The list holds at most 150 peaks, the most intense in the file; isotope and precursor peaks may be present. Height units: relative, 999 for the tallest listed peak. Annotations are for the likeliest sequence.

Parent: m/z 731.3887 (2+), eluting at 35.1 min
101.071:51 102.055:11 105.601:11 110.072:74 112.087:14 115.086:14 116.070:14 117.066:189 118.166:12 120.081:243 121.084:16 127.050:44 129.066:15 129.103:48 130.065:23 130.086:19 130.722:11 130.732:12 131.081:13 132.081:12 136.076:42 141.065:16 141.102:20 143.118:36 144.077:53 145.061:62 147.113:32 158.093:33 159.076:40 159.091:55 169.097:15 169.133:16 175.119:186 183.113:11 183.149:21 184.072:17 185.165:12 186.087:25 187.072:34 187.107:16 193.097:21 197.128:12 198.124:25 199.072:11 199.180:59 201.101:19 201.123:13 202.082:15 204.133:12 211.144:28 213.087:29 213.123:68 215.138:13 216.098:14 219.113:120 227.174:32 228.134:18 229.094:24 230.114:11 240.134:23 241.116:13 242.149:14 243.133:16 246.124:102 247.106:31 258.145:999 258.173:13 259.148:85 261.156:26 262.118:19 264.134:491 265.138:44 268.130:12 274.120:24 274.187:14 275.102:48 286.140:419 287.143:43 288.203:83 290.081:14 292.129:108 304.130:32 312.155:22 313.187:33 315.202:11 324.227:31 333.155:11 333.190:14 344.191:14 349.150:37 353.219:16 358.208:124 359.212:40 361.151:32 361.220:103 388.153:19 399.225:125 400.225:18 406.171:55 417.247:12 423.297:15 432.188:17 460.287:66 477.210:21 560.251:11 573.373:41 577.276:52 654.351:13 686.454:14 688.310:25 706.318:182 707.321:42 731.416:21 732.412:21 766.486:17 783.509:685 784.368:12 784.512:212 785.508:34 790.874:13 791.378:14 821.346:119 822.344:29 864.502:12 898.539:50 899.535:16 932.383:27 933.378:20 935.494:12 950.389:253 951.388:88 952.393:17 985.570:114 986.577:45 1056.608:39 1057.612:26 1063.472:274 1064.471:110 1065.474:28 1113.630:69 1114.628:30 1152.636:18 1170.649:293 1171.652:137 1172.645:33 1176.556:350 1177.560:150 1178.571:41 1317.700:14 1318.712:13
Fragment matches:
mz,ion
112.087,immonium R-17
117.066,a1
120.081,immonium F
121.084,immonium F 13C
145.061,b1
158.093,y1-17
175.119,y1
186.087,int(GGA)
216.098,int(GAS)
262.118,int(FGG)
264.134,a2
265.138,a2 13C
274.120,b2-18
274.187,y2
292.129,b2
324.227,int(PLL)
333.155,int(FGGA)
344.191,y3-17
349.150,b3
361.220,y3
406.171,b4
423.297,int(PLLV)
460.287,y4
477.210,b5
573.373,y5
686.454,y6
766.486,y7-17
783.509,y7
784.512,y7 13C
785.508,y7 13C2
898.539,y8
899.535,y8 13C
985.570,y9
986.577,y9 13C
1056.608,y10
1057.612,y10 13C
1113.630,y11
1114.628,y11 13C
1152.636,y12-18
1170.649,y12
1171.652,y12 13C
1172.645,y12 13C2
1317.700,y13
1318.712,y13 13C
Plausible peptides:
1. (+57.02)-SFGGASDPLLVSVR (85%)
Modified residues: carbamidomethylation on the N-terminus
Calculated mass: 1460.7623 Da
Error: +0.3 ppm
Explained intensity: 39%
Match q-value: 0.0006
Precursor neutral mass: 1460.763 Da

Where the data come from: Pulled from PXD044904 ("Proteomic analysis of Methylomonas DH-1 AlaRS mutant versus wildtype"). The sample analysed here came from Methylomonas sp. Enzymatic digestion was performed using trypsin. Fragmentation by HCD; spectra measured on Q Exactive Plus.